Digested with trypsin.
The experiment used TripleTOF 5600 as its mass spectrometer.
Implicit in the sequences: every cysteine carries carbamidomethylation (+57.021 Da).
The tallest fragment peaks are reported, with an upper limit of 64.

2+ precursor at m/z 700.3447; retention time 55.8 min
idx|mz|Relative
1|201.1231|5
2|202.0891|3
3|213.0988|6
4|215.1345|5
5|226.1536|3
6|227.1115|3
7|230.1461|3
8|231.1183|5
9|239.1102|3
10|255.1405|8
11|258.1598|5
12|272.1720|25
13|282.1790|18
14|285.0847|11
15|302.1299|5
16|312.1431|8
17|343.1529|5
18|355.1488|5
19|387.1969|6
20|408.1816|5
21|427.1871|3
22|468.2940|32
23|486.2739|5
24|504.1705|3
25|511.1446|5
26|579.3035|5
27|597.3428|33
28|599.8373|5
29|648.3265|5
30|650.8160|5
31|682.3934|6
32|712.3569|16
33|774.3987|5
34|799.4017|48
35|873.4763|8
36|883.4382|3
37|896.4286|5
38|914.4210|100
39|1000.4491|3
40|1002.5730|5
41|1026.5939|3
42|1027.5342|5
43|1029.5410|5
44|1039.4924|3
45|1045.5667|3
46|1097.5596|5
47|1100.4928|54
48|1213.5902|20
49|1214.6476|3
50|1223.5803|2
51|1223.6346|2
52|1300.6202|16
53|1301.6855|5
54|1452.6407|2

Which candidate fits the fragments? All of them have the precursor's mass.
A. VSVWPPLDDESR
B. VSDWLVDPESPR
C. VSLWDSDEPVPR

Which one? C, VSLWDSDEPVPR. A count of matched b and y ions gives 3 for A, 6 for B and 11 for C.

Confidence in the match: 0.99
Assignments: 201.1231 internal SL, 255.1405 y2-NH3, 272.1720 y2, 282.1790 b3-H2O, 468.2940 y4, 486.2739 b4, 504.1705 internal WDSD, 597.3428 y5, 650.8160 y11²⁺, 712.3569 y6, 799.4017 y7, 896.4286 y8-H2O, 914.4210 y8, 1100.4928 y9, 1213.5902 y10, 1300.6202 y11